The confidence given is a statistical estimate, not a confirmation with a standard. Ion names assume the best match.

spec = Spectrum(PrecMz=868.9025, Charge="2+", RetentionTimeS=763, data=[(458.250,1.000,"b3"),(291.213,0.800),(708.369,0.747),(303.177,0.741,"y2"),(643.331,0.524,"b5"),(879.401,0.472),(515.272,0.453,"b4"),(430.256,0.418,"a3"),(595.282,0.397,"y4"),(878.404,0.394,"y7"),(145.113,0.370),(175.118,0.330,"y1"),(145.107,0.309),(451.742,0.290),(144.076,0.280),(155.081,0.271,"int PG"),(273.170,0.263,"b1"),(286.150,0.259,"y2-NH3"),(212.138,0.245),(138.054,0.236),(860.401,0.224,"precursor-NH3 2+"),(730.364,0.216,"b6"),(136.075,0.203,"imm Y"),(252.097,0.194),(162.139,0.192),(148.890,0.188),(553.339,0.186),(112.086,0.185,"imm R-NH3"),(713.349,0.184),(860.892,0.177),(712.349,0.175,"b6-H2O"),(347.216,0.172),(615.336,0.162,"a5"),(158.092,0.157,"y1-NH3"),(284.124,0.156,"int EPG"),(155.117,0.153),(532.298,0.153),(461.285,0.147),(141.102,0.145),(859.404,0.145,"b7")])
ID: (itraq4)-QGQGQSEPGEYEQR
Certainty: 0.99
Modifications: an iTRAQ 4-plex tag on the N-terminus | Elemental formula: C68[13C]3H109N22[15N]O28 | Calculated monoisotopic mass: 1735.7883 Da | Explained intensity: 54% | From protein: Cell surface glycoprotein MUC18 (MCAM, P43121) | Organism: Homo sapiens

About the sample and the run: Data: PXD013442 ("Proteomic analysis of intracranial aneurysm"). Sample species: Homo sapiens. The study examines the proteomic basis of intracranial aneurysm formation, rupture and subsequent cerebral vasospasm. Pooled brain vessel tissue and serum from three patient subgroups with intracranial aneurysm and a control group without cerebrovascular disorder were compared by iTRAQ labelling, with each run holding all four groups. The sample: material: brain vessel tissue; groups in itraq mix: control and three intracranial aneurysm subgroups (pooled). The protein sample was treated with trypsin for digestion. Setup: LTQ Orbitrap, HCD.